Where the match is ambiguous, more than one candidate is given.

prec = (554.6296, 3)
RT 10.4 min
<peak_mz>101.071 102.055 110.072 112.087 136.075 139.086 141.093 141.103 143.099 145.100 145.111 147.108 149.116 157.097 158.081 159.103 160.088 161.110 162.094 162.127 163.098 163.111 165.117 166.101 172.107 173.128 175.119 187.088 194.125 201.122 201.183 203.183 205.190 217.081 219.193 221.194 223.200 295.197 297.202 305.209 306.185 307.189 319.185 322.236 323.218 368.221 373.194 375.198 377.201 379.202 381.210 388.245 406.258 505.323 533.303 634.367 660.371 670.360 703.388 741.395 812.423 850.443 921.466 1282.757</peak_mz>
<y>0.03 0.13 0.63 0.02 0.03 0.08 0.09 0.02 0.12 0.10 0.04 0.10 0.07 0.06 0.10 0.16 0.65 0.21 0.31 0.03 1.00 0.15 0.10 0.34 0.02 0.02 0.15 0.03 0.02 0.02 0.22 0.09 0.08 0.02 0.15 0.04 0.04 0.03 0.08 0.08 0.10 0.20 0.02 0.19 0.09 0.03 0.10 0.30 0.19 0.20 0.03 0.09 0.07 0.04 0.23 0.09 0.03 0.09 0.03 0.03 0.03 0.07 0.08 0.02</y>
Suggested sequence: (+304.21)-TVESEAAHGTVTR
Estimated confidence: 0.99
Elemental formula: C62[13C]7H116N21[15N]O25 | Calculated mass: 1660.8687 Da | Explained intensity: 22% | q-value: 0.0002 | Measured neutral mass: 1660.867 Da | Stretches of unproven order: S4-E5, G9-T12
Fragment ions:
- y1, 175.119
- y5, 533.303
- y6, 670.360
- y7, 741.395
- y8, 812.423
- b1, 406.258
- b2, 505.323
- b3, 634.367
- b5, 850.443
- b6, 921.466
- b4-H2O, 703.388
- imm(E), 102.055
- imm(H), 110.072
- imm(R-NH3), 112.087
- cleaved tag, 305.209

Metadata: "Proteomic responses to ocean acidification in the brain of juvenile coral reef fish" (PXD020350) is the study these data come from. The origin of the sample is Acanthochromis polyacanthus. Sample details: material: whole brain; time: juvenile, 5 weeks old; extract: protein, tryptic peptides, SCX fractionated; mixed channels: control and elevated CO2 (short-term, long-term, inter-generational) for sensitive and tolerant parental phenotypes. Protein cleavage by trypsin. Acquired on Q Exactive HF.